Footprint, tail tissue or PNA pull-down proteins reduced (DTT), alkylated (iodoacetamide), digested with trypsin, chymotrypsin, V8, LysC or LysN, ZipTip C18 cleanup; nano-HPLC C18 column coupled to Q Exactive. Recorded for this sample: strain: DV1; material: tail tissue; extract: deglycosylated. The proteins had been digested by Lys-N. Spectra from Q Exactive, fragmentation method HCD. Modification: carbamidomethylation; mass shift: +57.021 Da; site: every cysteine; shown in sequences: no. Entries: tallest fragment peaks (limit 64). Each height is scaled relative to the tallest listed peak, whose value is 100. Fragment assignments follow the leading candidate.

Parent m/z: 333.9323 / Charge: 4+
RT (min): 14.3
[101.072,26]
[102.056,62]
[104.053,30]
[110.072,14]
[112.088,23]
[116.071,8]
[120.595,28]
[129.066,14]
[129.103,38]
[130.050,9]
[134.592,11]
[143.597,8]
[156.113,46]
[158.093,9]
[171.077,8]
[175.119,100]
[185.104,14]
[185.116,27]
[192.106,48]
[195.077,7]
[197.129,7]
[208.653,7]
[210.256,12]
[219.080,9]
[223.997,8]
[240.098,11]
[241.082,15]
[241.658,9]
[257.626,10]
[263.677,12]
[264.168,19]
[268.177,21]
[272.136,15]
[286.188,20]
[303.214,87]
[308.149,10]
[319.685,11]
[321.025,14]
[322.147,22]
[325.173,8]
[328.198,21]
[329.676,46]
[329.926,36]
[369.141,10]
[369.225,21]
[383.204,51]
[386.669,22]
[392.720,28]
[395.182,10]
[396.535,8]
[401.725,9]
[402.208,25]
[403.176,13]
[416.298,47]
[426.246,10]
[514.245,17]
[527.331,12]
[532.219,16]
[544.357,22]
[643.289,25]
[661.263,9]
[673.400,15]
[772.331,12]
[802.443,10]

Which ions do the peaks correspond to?
y1 +R at 175.119 | y2 +K at 303.214 | y3 +I at 416.298 | y3 2+ at 208.653 | y4 +Q at 544.357 | y5 +E at 673.400 | y6 +E at 802.443 | y6 2+ at 401.725 | y9 3+ +RDM at 402.208 | b6 2+ at 395.182 | y1-NH3 at 158.093 | y2-NH3 at 286.188 | y2-NH3 2+ at 143.597 | y4-NH3 at 527.331 | y4-NH3 2+ at 264.168 | y5-H2O 2+ at 328.198 | y6-H2O 2+ at 392.720 | b2-NH3 at 268.177 | b2-NH3 2+ at 134.592 | b3-NH3 at 383.204 | b3-NH3 2+ at 192.106 | b4-NH3 at 514.245 | b4-NH3 2+ at 257.626 | b5-NH3 at 643.289 | b5-NH3 2+ at 322.147 | b6-NH3 at 772.331 | b6-NH3 2+ at 386.669 | precursor-NH3 4+ at 329.676 | internal RD at 272.136 | internal RDM at 403.176 | internal RDME at 532.219 | immonium Q at 101.072 | immonium E at 102.056 | immonium M at 104.053 | immonium R-NH3 at 112.088 | precursor-NH3 4+ isotope at 329.926

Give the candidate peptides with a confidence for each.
{"KRDMEEQIKR": 0.99}

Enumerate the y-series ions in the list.
y1, y2, y3, y4, y5, y6 and y9.

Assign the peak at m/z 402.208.
The ion y9 3+ gives the peak at m/z 402.208; it corresponds to the last 9 residues (RDMEEQIKR), charge 3+.

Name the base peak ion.
The ion y1 accounts for m/z 175.119: the last residue (R), charge 1+.

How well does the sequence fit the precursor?
By calculation the m/z is 333.9318, which means an error of +1.6 ppm.